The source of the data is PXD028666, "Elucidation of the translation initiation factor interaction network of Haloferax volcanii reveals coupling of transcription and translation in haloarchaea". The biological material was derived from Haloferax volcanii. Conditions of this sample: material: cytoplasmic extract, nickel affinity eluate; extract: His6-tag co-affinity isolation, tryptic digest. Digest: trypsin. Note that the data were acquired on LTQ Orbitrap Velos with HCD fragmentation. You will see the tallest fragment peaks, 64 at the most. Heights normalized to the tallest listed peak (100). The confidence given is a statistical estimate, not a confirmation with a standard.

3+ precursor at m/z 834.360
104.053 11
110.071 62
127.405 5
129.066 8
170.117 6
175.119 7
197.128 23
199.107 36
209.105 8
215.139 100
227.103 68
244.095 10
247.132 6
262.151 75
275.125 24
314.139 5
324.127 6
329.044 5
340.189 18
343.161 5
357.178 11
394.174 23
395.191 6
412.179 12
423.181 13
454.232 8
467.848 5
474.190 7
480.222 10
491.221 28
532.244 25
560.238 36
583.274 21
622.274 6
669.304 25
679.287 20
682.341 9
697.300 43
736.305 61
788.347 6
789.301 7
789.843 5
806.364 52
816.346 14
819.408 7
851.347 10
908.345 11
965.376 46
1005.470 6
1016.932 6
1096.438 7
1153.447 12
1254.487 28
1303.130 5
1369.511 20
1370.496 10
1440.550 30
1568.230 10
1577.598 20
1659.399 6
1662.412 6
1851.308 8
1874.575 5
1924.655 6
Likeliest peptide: EIPEINEVHADTGMGGDGGMGGDSR
Chance of being right: 98%
Elemental formula: C99H157N31O41S2
Calculated monoisotopic mass: 2500.0595 Da
Intensity explained: 64%
Matched peaks:
175.119 y1 +R
262.151 y2 +S
491.221 y5 +GGD
679.287 y7 +GM
736.305 y8 +G
851.347 y9 +D
908.345 y10 +G
965.376 y11 +G
1153.447 y13 +GM
1254.487 y14 +T
1369.511 y15 +D
1440.550 y16 +A
1577.598 y17 +H
789.301 y17(2+)
1016.932 y21(2+)
340.189 b3 +EIP
474.190 y5-17
215.139 a2
199.107 int PE-28
209.105 int HA
227.103 int PE
244.095 int NE
343.161 int NEV
357.178 int EIN
454.232 int PEIN
480.222 int NEVH
583.274 int PEINE
682.341 int PEINEV
104.053 immonium M
110.071 immonium H